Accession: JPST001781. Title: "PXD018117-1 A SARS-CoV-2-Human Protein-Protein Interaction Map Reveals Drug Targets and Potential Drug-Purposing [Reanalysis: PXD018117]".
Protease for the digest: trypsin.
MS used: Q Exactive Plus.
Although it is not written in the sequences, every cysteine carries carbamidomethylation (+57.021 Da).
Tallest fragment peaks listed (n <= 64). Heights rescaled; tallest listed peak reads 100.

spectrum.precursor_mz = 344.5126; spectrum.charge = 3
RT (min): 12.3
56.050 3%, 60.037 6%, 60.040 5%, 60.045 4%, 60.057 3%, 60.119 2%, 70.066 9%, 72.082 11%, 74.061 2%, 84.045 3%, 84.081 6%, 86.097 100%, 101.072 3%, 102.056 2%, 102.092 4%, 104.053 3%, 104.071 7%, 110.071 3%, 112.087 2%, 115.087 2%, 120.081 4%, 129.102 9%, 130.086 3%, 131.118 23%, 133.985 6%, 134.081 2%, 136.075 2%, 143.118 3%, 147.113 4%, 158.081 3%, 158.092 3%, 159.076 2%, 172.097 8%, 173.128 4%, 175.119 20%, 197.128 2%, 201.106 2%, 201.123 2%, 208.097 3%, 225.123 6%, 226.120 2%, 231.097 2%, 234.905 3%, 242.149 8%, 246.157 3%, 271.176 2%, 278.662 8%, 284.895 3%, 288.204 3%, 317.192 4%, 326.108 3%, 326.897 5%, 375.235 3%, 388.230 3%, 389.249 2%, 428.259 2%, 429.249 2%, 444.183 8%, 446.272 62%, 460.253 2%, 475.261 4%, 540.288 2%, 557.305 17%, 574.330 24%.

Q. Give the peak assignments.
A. {"175.119": "y1 +R", "246.157": "y2 +A", "317.192": "y3 +A", "388.230": "y4 +A", "475.261": "y5 +S", "444.183": "b4", "158.092": "y1-NH3", "60.045": "imm. S", "86.097": "imm. L/I", "112.087": "imm. R-NH3"}

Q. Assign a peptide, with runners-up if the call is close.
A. RDDGLSAAAR
Estimated probability: 0.99

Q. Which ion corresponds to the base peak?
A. The ion imm. L/I accounts for m/z 86.097: the immonium ion of leucine or isoleucine.

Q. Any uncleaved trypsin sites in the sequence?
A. After R1; 1 in total.

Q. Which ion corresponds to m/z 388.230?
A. m/z 388.230 represents y4, namely the last 4 residues (AAAR), charge 1+.